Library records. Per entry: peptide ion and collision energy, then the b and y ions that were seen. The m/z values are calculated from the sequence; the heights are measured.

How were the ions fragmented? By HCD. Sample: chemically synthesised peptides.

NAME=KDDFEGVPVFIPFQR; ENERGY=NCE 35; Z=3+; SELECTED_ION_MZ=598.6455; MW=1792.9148
#Product m/z	height [%]	ion
175.119	8	y1
244.129	3	b2
274.153	18	y4 2+
303.178	3	y2
318.137	1	b5 2+
330.695	1	y5 2+
346.648	1	b6 2+
359.156	2	b3
396.182	1	b7 2+
444.709	3	b8 2+
450.246	8	y3
494.243	1	b9 2+
502.290	5	y8 2+
506.225	2	b4
547.299	100	y4
635.267	3	b5
660.383	15	y5
692.289	13	b6
791.357	40	b7
807.451	40	y6
888.410	1	b8
906.520	7	y7
987.478	13	b9
1003.572	8	y8
1134.547	7	b10
1247.631	1	b11

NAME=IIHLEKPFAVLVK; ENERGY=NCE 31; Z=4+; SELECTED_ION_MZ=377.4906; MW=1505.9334
#Product m/z	height [%]	ion
147.113	100	y1
180.136	2	y3 2+
182.621	2	b3 2+
227.175	3	b2
246.181	55	y2
359.265	46	y3
364.234	60	b3
387.250	23	y7 2+
427.596	87	y11 3+
451.297	12	y8 2+
458.334	18	y4
465.290	27	y12 3+
477.318	9	b4
489.792	3	b8 2+
525.311	22	b9 2+
529.371	24	y5
572.360	20	y10 2+
574.845	12	b10 2+
606.361	14	b5
640.890	11	y11 2+
676.439	18	y6
734.456	6	b6
773.492	51	y7
901.587	3	y8
1049.614	3	b9
1148.683	3	b10

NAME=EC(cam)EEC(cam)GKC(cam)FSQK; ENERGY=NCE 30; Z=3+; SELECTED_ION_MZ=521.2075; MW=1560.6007
#Product m/z	height [%]	ion
147.113	35	y1
290.081	21	b2
362.203	17	y3
427.713	17	y7 2+
507.728	90	y8 2+
572.250	62	y9 2+
636.771	100	y10 2+
669.302	29	y5
716.786	27	y11 2+

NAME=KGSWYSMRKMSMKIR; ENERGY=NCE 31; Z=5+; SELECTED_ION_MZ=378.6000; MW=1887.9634
#Product m/z	height [%]	ion
137.081	10	b3 2+
175.119	34	y1
186.124	6	b2
208.653	2	y3 2+
230.121	2	b4 2+
273.156	6	b3
274.173	3	y4 2+
288.203	27	y2
317.689	5	y5 2+
350.541	1	y8 3+
383.209	3	y6 2+
394.221	10	y9 3+
416.298	40	y3
423.231	100	y10 3+
447.257	2	y7 2+
459.235	16	b4
477.586	28	y11 3+
525.307	6	y8 2+
547.338	17	y4
590.827	21	y9 2+
622.298	1	b5
634.343	74	y10 2+
715.875	3	y11 2+
765.411	6	y6
893.506	3	y7

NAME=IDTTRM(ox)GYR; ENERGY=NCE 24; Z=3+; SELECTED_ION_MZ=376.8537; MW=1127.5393
#Product m/z	height [%]	ion
175.119	2	y1
229.118	5	b2
330.166	1	b3
349.674	1	y5 2+
395.204	1	y3
400.198	3	y6 2+
450.721	42	y7 2+
477.721	1	b8 2+
508.235	100	y8 2+
542.239	1	y4

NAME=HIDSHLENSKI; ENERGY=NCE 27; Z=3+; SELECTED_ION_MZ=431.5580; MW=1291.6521
#Product m/z	height [%]	ion
132.102	63	y1
251.150	57	b2
260.197	18	y2
295.638	100	b5 2+
347.229	6	y3
352.180	31	b6 2+
366.177	52	b3
416.701	71	b7 2+
420.732	6	y7 2+
453.209	34	b4
461.272	21	y4
464.248	36	y8 2+
473.723	82	b8 2+
517.239	72	b9 2+
521.762	30	y9 2+
578.304	27	y10 2+
581.286	48	b10 2+
703.398	40	y6
832.395	23	b7
946.438	5	b8
1033.470	4	b9

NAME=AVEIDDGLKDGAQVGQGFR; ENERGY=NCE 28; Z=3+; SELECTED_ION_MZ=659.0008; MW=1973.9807
#Product m/z	height [%]	ion
171.113	93	b2
175.119	7	y1
254.137	1	y4 2+
282.648	1	y5 2+
300.155	62	b3
322.187	3	y2
332.182	4	y6 2+
379.209	15	y3
396.212	3	y7 2+
413.239	7	b4
507.267	10	y4
528.266	3	b5
557.275	1	b11 2+
564.289	73	y5
581.802	17	y11 2+
592.793	3	b12 2+
638.344	5	y12 2+
643.293	5	b6
656.823	3	b13 2+
663.357	36	y6
666.855	31	y13 2+
700.315	2	b7
706.357	1	b14 2+
724.368	30	y14 2+
781.882	82	y15 2+
791.416	13	y7
813.399	2	b8
827.408	5	b17 2+
838.424	64	y16 2+
862.453	3	y8
902.945	100	y17 2+
919.474	10	y9
952.479	2	y18 2+
1034.501	12	y10
1056.521	1	b10
1113.542	2	b11
1162.596	5	y11
1184.579	4	b12
1312.638	3	b13

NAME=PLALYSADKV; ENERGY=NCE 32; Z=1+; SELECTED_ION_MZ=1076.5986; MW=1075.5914
#Product m/z	height [%]	ion
211.144	24	b2
246.181	13	y2
282.181	100	b3
361.208	5	y3
395.265	60	b4
432.245	7	y4
519.277	37	y5
558.329	26	b5
645.361	20	b6
682.341	34	y6
716.398	7	b7
795.425	21	y7
831.425	38	b8
866.462	18	y8
959.520	21	b9
979.546	5	y9

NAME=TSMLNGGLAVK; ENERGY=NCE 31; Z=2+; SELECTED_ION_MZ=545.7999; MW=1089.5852
#Product m/z	height [%]	ion
147.113	30	y1
189.087	42	b2
244.166	9	y5 2+
246.181	10	y2
317.218	12	y3
320.127	23	b3
430.302	2	y4
433.212	8	b4
451.760	10	y9 2+
487.324	7	y5
544.345	34	y6
658.388	100	y7
771.472	76	y8
902.513	47	y9
989.545	8	y10

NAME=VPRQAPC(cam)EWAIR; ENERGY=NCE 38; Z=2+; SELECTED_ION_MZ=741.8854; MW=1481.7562
#Product m/z	height [%]	ion
175.119	100	y1
197.128	7	b2
288.203	10	y2
325.193	3	b6 2+
353.230	34	b3
359.240	10	y3
405.208	4	b7 2+
466.226	6	y7 2+
469.729	14	b8 2+
481.288	9	b4
545.319	54	y4
552.325	20	b5
562.769	12	b9 2+
598.287	13	b10 2+
643.825	21	y10 2+
674.362	9	y5
692.351	41	y11 2+
809.409	7	b7
834.393	6	y6
931.445	100	y7
938.451	55	b8
1002.483	49	y8
1124.531	11	b9
1130.541	47	y9
1195.568	22	b10
1308.652	10	b11

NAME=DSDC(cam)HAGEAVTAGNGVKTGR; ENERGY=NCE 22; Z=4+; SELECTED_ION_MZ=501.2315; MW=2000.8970
#Product m/z	height [%]	ion
203.066	8	b2
320.846	7	y10 3+
353.868	2	y11 3+
394.722	10	y8 2+
430.241	20	y9 2+
436.646	7	b8 2+
472.164	15	b9 2+
480.765	100	y10 2+
521.698	6	b10 2+
530.299	19	y11 2+
562.278	10	y17 3+
565.817	10	y12 2+
572.222	2	b11 2+
600.620	36	y18 3+
629.631	7	y19 3+
658.849	3	y14 2+
872.284	8	b8
943.321	29	b9
1042.389	3	b10

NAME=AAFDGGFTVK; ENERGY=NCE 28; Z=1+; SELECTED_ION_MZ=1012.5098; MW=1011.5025
#Product m/z	height [%]	ion
143.081	3	b2
147.113	8	y1
246.181	8	y2
290.150	2	b3
347.229	41	y3
405.177	6	b4
494.297	24	y4
519.220	23	b6
551.319	15	y5
608.340	100	y6
666.288	22	b7
723.367	25	y7
767.336	31	b8
866.404	13	b9
870.436	25	y8
941.473	6	y9

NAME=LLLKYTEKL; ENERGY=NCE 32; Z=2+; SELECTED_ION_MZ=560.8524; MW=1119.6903
#Product m/z	height [%]	ion
132.102	10	y1
227.175	100	b2
260.197	38	y2
340.259	9	b3
389.239	9	y3
391.226	13	y6 2+
447.768	33	y7 2+
468.354	5	b4
490.287	20	y4
495.305	6	b8 2+
504.310	59	y8 2+
631.418	12	b5
653.350	51	y5
732.465	9	b6
781.445	66	y6
861.508	20	b7
894.529	87	y7
989.603	6	b8
1007.614	21	y8